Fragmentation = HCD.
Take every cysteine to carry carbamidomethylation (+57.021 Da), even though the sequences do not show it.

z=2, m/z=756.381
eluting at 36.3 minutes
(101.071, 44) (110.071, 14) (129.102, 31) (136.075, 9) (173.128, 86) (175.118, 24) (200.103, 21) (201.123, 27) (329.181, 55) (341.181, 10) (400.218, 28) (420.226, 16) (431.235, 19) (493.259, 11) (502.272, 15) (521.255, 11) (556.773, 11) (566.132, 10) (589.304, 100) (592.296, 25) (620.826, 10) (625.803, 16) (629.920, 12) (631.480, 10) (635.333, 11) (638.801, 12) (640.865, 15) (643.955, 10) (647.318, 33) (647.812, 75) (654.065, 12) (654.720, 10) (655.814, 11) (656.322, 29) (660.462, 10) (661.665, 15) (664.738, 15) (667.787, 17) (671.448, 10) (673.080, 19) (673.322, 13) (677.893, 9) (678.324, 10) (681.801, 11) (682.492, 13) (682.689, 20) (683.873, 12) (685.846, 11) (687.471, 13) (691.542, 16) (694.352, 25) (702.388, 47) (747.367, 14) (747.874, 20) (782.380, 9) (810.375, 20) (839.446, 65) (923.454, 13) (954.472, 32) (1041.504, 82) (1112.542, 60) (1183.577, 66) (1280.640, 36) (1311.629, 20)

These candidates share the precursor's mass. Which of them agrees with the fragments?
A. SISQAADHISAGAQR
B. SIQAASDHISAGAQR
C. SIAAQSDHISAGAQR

B. How many b and y ions match? 14 for A, 21 for B and 16 for C.

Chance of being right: 0.99
Labelled peaks:
175.118,y(1)
431.235,y(4)
502.272,y(5)
589.304,y(6)
702.388,y(7)
839.446,y(8)
420.226,y(8) 2+
954.472,y(9)
1041.504,y(10)
521.255,y(10) 2+
1112.542,y(11)
556.773,y(11) 2+
1183.577,y(12)
592.296,y(12) 2+
1311.629,y(13)
656.322,y(13) 2+
201.123,b(2)
329.181,b(3)
400.218,b(4)
810.375,b(8)
923.454,b(9)
647.318,y(13)-H2O 2+
647.812,y(13)-NH3 2+
173.128,a(2)
782.380,a(8)
747.367,p-H2O 2+
200.103,internal QA
101.071,immonium Q
110.071,immonium H
747.874,p-H2O 2+ isotope